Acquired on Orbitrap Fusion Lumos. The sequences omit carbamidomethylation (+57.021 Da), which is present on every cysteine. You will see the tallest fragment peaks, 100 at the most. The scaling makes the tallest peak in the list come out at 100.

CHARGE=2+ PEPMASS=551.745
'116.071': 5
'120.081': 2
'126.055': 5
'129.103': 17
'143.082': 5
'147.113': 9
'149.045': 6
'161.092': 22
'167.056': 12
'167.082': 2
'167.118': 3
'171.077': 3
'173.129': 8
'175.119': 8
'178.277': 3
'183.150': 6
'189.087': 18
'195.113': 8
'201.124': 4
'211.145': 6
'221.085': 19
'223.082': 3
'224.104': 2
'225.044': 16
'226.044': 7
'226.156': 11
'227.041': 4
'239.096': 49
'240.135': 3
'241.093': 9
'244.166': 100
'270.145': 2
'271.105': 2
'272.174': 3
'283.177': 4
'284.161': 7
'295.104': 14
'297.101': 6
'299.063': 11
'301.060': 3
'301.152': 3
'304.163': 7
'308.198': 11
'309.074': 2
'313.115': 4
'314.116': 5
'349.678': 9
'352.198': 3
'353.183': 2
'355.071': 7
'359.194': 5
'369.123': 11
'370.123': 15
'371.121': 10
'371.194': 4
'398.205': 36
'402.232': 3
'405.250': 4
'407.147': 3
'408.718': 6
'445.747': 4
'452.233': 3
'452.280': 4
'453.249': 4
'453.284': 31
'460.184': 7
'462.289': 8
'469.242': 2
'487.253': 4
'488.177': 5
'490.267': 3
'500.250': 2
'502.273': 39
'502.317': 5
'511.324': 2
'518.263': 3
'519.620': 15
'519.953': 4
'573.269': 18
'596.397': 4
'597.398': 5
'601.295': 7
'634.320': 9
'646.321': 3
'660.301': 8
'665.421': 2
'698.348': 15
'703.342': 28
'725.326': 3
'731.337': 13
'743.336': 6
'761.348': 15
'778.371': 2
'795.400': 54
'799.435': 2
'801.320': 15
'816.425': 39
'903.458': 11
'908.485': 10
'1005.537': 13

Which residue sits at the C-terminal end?
Lysine, written K.

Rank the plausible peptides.
TSLS(+79.97)FQDPK 0.99

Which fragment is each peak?
imm. F (120.08); y1-H2O (129.10); y1 (147.11); a2 (161.09); b2-H2O (171.08); b2 (189.09); y2-H2O (226.16); y2 (244.17); b3-H2O (284.16); y3 (359.19); b4-H3PO4 (371.19); y7-H3PO4^2 (408.72); y8-H3PO4^2 (452.23); y4-H2O (469.24); y4 (487.25); b5-H3PO4 (518.26); y5 (634.32); b6-H3PO4 (646.32); y6-H3PO4 (703.34); b7-H3PO4 (761.35); y6 (801.32); y7-H3PO4 (816.43); y8-H3PO4 (903.46)

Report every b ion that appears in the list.
b2.

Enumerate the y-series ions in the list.
y1, y2, y3, y4, y5 and y6.

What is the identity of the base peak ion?
The m/z 244.166 peak is y2, meaning the last 2 residues (PK), charge 1+.

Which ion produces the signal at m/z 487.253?
At m/z 487.253: y4, corresponding to the last 4 residues (QDPK), charge 1+.